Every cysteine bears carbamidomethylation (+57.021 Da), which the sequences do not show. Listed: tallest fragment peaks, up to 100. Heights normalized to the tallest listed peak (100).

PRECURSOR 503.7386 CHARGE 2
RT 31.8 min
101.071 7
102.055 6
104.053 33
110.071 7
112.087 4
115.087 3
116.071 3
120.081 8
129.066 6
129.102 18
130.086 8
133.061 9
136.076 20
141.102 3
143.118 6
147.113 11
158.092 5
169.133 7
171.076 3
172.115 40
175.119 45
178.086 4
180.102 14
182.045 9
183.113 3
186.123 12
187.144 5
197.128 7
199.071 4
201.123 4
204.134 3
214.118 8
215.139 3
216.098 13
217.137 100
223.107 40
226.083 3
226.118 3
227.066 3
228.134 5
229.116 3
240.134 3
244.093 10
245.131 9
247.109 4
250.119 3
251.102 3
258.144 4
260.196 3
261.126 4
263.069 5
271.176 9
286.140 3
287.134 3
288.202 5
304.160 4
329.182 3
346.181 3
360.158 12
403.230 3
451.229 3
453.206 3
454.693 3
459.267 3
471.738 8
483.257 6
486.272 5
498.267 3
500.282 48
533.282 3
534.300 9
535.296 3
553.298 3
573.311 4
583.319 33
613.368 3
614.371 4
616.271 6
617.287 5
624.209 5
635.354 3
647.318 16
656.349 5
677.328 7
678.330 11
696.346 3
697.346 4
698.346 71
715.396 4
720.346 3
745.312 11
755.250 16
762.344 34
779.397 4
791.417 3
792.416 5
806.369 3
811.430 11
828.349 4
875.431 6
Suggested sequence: MIDM(ox)PVER
Certainty: 99%
Lower-ranked matches: -
PTMs: oxidation on M4 | Molecular formula: C41H71N11O14S2 | Calculated mass: 1005.4623 Da | Explained intensity: 48% | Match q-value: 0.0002 | Protein match: RNA-binding protein with serine-rich domain 1 (RNPS1, Q15287)
Peak assignments: 175.119 is y1 | 304.160 is y2 | 403.230 is y3 | 500.282 is y4 | 647.318 is y5 | 762.344 is y6 | 875.431 is y7 | 245.131 is b2 | 360.158 is b3 | 158.092 is y1-NH3 | 287.134 is y2-NH3 | 483.257 is y4-NH3 | 583.319 is y5-CH4SO | 698.346 is y6-CH4SO | 745.312 is y6-NH3 | 811.430 is y7-CH4SO | 217.137 is a2 | 471.738 is p-CH4SO++ | 102.055 is immonium E | 104.053 is immonium M | 112.087 is immonium R-NH3

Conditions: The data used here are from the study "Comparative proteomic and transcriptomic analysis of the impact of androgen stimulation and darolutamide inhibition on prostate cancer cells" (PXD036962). Biological source: Homo sapiens. The sample: strain: VCaP; material: prostate cancer cell line. The peptides result from digestion with trypsin. Note that the data were acquired on Q Exactive Plus with HCD fragmentation.